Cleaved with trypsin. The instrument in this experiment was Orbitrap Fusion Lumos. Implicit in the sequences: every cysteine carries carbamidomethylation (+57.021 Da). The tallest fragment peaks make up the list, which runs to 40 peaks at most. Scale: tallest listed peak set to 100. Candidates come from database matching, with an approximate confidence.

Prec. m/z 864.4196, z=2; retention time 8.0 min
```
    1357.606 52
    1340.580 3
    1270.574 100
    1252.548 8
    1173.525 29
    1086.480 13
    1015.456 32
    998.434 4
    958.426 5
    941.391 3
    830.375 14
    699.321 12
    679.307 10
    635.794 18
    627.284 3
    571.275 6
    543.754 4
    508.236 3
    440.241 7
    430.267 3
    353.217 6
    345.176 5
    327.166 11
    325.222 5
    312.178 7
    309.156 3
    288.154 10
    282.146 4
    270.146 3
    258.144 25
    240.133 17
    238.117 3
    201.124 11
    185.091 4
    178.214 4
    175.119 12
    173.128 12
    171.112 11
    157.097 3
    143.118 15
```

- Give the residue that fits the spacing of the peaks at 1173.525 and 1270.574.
  That is a gap of 97.049, so it matches proline (P) (residue mass 97.053).

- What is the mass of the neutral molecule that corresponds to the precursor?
  Subtract 1.00728 from the m/z and multiply the result by 2: 1726.825 Da.

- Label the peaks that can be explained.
  143.12 -> a2, 157.10 -> internal SP-28, 171.11 -> b2, 173.13 -> internal IS-28, 175.12 -> y1, 185.09 -> internal SP, 201.12 -> internal IS, 240.13 -> b3-18, 258.14 -> b3, 270.15 -> internal SIS-18, 288.15 -> internal SIS, 312.18 -> y2, 353.22 -> b4-18, 508.24 -> y8^2, 543.75 -> y9^2, 571.28 -> y4, 627.28 -> y11-17^2, 635.79 -> y11^2, 679.31 -> y12^2, 830.38 -> y6, 958.43 -> y7, 998.43 -> y8-17, 1015.46 -> y8, 1173.53 -> y10, 1270.57 -> y11, 1340.58 -> y12-17, 1357.61 -> y12

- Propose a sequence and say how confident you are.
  {"GISISPSAGQMQMQHR": "near certain"}

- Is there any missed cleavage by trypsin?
  Count: 0.